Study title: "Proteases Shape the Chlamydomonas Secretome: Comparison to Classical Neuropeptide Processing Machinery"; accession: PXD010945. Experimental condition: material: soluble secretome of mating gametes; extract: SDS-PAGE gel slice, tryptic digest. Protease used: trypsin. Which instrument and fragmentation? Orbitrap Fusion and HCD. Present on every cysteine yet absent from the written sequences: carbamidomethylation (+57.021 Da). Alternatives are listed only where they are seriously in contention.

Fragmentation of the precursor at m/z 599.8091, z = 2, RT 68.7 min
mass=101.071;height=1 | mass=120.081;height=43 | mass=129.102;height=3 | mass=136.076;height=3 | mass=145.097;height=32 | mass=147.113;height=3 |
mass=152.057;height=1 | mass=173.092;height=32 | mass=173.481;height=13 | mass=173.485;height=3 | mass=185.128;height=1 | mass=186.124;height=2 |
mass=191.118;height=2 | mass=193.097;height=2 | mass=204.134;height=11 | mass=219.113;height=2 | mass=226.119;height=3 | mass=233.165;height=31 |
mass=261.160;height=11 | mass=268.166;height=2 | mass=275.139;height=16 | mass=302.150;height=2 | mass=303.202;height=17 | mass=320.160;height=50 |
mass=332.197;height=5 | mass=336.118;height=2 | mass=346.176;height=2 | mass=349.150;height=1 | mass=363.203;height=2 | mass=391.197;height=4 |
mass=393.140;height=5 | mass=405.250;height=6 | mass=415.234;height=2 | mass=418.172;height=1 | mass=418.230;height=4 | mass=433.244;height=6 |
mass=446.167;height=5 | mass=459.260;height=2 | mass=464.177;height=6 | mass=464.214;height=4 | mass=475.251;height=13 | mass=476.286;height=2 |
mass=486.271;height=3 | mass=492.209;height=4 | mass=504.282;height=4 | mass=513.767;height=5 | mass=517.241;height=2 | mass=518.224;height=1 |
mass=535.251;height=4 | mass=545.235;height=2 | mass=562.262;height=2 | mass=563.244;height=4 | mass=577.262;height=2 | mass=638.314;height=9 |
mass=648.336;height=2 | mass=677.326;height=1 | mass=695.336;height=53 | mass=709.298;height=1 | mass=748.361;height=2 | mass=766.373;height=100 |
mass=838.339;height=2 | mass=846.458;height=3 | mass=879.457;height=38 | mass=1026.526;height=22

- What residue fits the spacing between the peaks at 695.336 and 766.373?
  The match is alanine (A): gap 71.037, residue mass 71.037.

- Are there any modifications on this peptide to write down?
  None.

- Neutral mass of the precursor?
  The m/z less the proton mass (1.00728), all multiplied by 2, is 1197.604 Da.

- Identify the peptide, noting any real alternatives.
  TAFIAGYGDVGK (almost certain, 99%)

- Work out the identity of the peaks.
  y(8) 766.373; y(7) 695.336; b(3) 320.160; imm. F 120.081; y(9) 879.457; b(2) 173.092; a(2) 145.097; int FI-CO 233.165; y(10) 1026.526; y(3) 303.202; y(5) 475.251; y(2) 204.134; int FI 261.160; y(6) 638.314; b(4) 433.244; a(4) 405.250; int GYGD 393.140; int AFI 332.197; y(10)²⁺ 513.767; b(5) 504.282; y(4) 418.230; b(5)-H2O 486.271; y(1)-H2O 129.102; y(1) 147.113; imm. Y 136.076; y(2)-H2O 186.124; b(4)-H2O 415.234; int YGD 336.118; int AF-CO 191.118; a(5) 476.286; int AF 219.113; y(8)-H2O 748.361; b(3)-H2O 302.150; int IA 185.128; int AGYG 349.150; y(7)-H2O 677.326
Likely co-fragmented peptide: KVLTSTSEIEM(ox)WGDGK, charge 3, m/z 599.63; its peaks: y(5) 562.262; y(6) 709.298; y(7) 838.339; b(8) 846.458